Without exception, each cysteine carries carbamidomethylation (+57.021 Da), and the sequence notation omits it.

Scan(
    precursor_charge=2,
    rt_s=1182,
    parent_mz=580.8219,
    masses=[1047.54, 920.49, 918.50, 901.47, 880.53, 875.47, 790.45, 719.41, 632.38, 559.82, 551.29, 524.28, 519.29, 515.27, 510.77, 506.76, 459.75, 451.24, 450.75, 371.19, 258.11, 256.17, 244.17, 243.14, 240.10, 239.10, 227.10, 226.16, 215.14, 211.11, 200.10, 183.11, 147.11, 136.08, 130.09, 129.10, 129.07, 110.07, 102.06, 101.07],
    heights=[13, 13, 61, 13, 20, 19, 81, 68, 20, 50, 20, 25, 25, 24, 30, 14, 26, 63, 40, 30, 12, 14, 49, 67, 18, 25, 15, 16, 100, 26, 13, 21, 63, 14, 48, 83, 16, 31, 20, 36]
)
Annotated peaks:
| m/z | ion |
|---|---|
| 101.07 | immonium Q |
| 102.06 | immonium E |
| 129.10 | y(1)-H2O |
| 130.09 | y(1)-NH3 |
| 147.11 | y(1) |
| 200.10 | internal-QA |
| 215.14 | a(2) |
| 240.10 | internal-EQ-H2O |
| 243.14 | b(2) |
| 258.11 | internal-EQ |
| 371.19 | b(3) |
| 450.75 | y(8)-H2O²⁺ |
| 451.24 | y(8)-NH3²⁺ |
| 459.75 | y(8)²⁺ |
| 515.27 | y(9)-H2O²⁺ |
| 519.29 | y(4) |
| 524.28 | y(9)²⁺ |
| 632.38 | y(5) |
| 719.41 | y(6) |
| 790.45 | y(7) |
| 918.50 | y(8) |
| 1047.54 | y(9) |
Matches:
#1 IEQASLTRDK [99%]
Molecular formula: C48H85N15O18
Calculated monoisotopic mass: 1159.6197 Da
Error: +8.2 ppm
Intensity explained: 70%
Taxon: Homo sapiens
Measured neutral mass: 1159.629 Da
Stretches of unproven order: T7-D9

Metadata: In terms of species, the sample is from Homo sapiens. Conditions of this sample: method: Q Exactive, LC-MS/MS. The proteins underwent trypsin digestion. Fragmentation by HCD.